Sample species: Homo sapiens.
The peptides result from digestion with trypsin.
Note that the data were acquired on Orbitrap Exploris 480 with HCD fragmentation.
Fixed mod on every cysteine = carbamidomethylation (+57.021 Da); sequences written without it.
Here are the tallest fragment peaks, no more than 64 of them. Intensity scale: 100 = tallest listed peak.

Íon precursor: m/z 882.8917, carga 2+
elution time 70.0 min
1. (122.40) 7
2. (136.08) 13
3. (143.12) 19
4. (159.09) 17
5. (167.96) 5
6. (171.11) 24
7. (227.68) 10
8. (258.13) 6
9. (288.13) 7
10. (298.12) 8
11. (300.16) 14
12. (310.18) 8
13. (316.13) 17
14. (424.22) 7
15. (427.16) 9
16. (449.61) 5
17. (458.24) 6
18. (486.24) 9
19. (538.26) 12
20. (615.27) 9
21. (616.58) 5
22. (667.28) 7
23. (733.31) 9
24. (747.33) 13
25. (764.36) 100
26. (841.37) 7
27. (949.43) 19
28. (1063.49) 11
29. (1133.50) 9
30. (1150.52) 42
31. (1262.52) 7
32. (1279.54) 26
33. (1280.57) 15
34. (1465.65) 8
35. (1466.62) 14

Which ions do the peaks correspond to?
310.18 -> y2 +YK, 424.22 -> y3 +N, 538.26 -> y4 +N, 764.36 -> y6 +PE, 949.43 -> y8 +GQ, 1063.49 -> y9 +N, 1150.52 -> y10 +S, 1279.54 -> y11 +E, 1465.65 -> y12 +W, 733.31 -> y12++, 171.11 -> b2 +AV, 300.16 -> b3 +E, 486.24 -> b4 +W, 615.27 -> b5 +E, 747.33 -> y6-NH3, 1133.50 -> y10-NH3, 1262.52 -> y11-NH3, 143.12 -> a2, 458.24 -> a4, 288.13 -> internal EW-CO, 298.12 -> internal EW-H2O, 316.13 -> internal EW, 136.08 -> immonium Y, 159.09 -> immonium W

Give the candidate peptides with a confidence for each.
AVEWESNGQPENNYK
Match confidence: very strong, 99%

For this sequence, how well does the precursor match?
The m/z calculates to 882.8948, so the error is -3.5 ppm.